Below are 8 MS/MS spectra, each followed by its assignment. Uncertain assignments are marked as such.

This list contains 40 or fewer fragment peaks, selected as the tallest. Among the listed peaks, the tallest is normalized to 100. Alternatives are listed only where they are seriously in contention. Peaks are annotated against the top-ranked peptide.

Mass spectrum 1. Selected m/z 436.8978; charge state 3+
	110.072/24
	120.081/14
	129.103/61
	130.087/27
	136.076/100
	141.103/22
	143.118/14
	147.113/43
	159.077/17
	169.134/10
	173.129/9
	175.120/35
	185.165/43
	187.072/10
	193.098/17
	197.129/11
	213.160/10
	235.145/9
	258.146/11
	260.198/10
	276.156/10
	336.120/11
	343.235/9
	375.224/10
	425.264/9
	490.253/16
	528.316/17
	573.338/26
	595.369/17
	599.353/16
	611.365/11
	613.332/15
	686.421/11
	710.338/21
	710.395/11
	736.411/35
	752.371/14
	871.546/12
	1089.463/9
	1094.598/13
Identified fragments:
mz,ion
147.113,y1 +K
276.156,y2 +E
375.224,y3 +V
490.253,y4 +D
710.338,y6 +GY
528.316,b5
599.353,b6 +A
129.103,y1-H2O
130.087,y1-NH3
258.146,y2-H2O
336.120,internal GYD
136.076,imm(Y)
Top hit: K[Carbamidomethyl]SLAAAGYDVEK
Confidence: 0.45
Other possibilities: [Carbamidomethyl]-KSLAAAGYDVEK, 0.10

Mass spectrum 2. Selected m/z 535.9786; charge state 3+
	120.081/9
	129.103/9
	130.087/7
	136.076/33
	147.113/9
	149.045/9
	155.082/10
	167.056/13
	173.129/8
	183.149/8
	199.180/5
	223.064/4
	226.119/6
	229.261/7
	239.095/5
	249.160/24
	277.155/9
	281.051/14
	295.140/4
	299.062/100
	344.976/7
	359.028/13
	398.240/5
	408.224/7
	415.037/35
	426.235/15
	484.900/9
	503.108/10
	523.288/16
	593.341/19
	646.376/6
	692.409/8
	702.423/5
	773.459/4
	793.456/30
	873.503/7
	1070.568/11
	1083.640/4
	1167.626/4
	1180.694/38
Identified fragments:
mz,ion
147.113,y1 +K
646.376,y5
873.503,y7 +NL
1083.640,y9 +PL
1180.694,y10 +P
155.082,b2 +PG
226.119,b3 +A
426.235,b5 +SL
523.288,b6 +P
129.103,y1-H2O
130.087,y1-NH3
295.140,b4-H2O
408.224,b5-H2O
398.240,a5
Top hit: PGASLPPLNLKELEK
Confidence: 0.99
Other possibilities: none close
Modified residues: none
Elemental formula: C73H124N18O22
Monoisotopic mass: 1604.9138 Da
Share of listed intensity explained: 26%
Bonds covered: 7 of 14

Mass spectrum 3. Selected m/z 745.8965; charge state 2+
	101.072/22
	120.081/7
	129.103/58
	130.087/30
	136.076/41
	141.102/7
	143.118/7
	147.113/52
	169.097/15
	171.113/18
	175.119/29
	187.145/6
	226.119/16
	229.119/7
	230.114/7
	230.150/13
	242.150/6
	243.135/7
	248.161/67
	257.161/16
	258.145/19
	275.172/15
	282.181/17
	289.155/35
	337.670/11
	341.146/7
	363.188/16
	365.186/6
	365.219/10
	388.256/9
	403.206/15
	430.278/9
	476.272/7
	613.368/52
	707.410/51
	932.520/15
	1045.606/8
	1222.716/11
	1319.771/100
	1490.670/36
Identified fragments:
mz,ion
147.113,y1 +K
248.161,y2 +T
363.188,y3 +D
476.272,y4 +L
289.155,b2 +[Formyl]-FL
129.103,y1-H2O
130.087,y1-NH3
230.150,y2-H2O
101.072,imm(Q)
120.081,imm(F)
Top hit: [Formyl]-FLEQQNKVLDTK
Confidence: 0.35
Other possibilities: none close

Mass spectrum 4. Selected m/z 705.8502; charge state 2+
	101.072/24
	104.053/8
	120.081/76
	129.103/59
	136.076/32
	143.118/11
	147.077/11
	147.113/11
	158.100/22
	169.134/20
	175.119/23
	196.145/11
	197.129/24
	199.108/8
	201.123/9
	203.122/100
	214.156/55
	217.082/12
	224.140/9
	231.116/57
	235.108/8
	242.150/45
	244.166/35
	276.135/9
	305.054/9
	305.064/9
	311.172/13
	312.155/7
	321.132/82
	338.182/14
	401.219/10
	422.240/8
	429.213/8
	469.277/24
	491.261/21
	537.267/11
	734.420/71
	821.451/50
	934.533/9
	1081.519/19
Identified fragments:
mz,ion
147.113,y1 +K
422.240,y3 +FQ
537.267,y4 +D
1081.519,y9
231.116,b2 +MV
129.103,y1-H2O
203.122,a2
101.072,imm(Q)
104.053,imm(M)
120.081,imm(F)
Top hit: MVVSNTLEDFQK
Confidence: 0.85
Other possibilities: none close
Modified residues: none
Elemental formula: C61H99N15O21S
Monoisotopic mass: 1409.6861 Da
Share of listed intensity explained: 36%
Bonds covered: 5 of 11
Peptide ends: one end was not made by the enzyme

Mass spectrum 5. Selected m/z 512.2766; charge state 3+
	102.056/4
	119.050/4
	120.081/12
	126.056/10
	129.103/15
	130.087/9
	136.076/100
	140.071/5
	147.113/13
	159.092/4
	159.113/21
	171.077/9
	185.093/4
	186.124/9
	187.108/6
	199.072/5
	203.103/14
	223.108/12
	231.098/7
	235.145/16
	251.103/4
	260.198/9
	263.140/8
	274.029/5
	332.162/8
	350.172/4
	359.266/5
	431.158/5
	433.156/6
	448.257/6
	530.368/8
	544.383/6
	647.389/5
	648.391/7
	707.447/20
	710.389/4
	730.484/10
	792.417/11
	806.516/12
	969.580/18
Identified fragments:
mz,ion
147.113,y1 +K
260.198,y2 +L
359.266,y3 +V
544.383,y4 +K[Carbamidomethyl]
707.447,y5 +Y
806.516,y6 +V
969.580,y7 +Y
129.103,y1-H2O
130.087,y1-NH3
199.072,b2-H2O
102.056,a1
159.113,internal SV-CO
187.108,internal SV
223.108,internal SY-CO
235.145,internal VY-CO
251.103,internal SY
263.140,internal VY
332.162,internal YSV-H2O
350.172,internal YSV
448.257,internal VYK[Carbamidomethyl]
136.076,imm(Y)
Top hit: ESYSVYVYK[Carbamidomethyl]VLK
Confidence: 0.90
Other possibilities: none close
Modified residues: carbamidomethylation on K9
Elemental formula: C73H111N15O21
Monoisotopic mass: 1533.8079 Da
Share of listed intensity explained: 69%
Bonds covered: 7 of 11

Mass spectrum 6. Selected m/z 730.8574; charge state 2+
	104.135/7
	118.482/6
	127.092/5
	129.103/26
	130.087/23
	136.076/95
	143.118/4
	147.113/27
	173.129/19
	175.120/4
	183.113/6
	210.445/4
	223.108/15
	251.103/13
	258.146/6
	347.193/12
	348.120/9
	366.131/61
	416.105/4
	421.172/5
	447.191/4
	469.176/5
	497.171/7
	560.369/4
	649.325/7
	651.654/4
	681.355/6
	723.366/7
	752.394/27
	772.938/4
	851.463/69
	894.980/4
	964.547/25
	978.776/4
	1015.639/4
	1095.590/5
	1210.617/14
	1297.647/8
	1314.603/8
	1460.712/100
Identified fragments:
mz,ion
147.113,y1 +K
681.355,y6
752.394,y7 +A
851.463,y8 +V
964.547,y9 +I
1095.590,y10 +M
1210.617,y11 +D
1297.647,y12 +S
649.325,y12++
251.103,b2 +YS
366.131,b3 +D
497.171,b4 +M
1314.603,b12
129.103,y1-H2O
130.087,y1-NH3
348.120,b3-H2O
223.108,a2
469.176,a4
1460.712,prec
447.191,internal SDMI
136.076,imm(Y)
Top hit: YSDMIVAAIQAEK, carrying a sodium ion in place of a proton (+21.982 Da) at an undetermined site
Confidence: 0.90
Other possibilities: none close

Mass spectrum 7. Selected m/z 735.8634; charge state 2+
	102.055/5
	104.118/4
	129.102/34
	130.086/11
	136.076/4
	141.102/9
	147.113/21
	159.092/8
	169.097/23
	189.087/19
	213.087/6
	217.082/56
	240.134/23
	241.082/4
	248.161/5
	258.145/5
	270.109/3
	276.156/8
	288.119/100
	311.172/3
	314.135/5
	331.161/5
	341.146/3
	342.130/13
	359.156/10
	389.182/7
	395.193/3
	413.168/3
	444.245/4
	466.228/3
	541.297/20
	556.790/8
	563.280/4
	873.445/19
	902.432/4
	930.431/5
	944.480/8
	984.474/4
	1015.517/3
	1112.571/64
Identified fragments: nothing assigned
Top hit: not identified

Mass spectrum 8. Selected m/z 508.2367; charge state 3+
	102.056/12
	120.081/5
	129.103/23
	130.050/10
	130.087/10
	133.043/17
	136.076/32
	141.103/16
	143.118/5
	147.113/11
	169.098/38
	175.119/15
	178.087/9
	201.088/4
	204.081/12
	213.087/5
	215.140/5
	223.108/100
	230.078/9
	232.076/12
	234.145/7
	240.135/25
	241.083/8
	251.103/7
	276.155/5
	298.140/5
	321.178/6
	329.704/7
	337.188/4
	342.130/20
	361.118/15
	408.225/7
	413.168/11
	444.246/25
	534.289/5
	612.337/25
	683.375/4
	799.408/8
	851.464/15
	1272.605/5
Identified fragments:
mz,ion
147.113,y1 +K
234.145,y2 +S
321.178,y3 +S
534.289,y5 +NV
799.408,y7 +AH[Carbamidomethyl]
1272.605,y11
251.103,b2 +SY
129.103,y1-H2O
130.087,y1-NH3
223.108,a2
361.118,internal C[Carbamidomethyl]AE
102.056,imm(E)
133.043,imm(C(cam))
136.076,imm(Y)
Top hit: SYC[Carbamidomethyl]AEIAH[Carbamidomethyl]NVSSK
Confidence: 0.70
Other possibilities: none close

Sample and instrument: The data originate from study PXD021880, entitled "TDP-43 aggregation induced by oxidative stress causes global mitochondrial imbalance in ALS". The sample was obtained from Mus musculus. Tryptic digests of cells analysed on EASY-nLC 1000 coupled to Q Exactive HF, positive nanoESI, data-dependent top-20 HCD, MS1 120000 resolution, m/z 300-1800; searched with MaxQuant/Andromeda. Proteins were digested with trypsin. Recorded on Q Exactive HF. These are deconvoluted peaks, so an ion of higher charge, the precursor included, can appear at its 1+ m/z.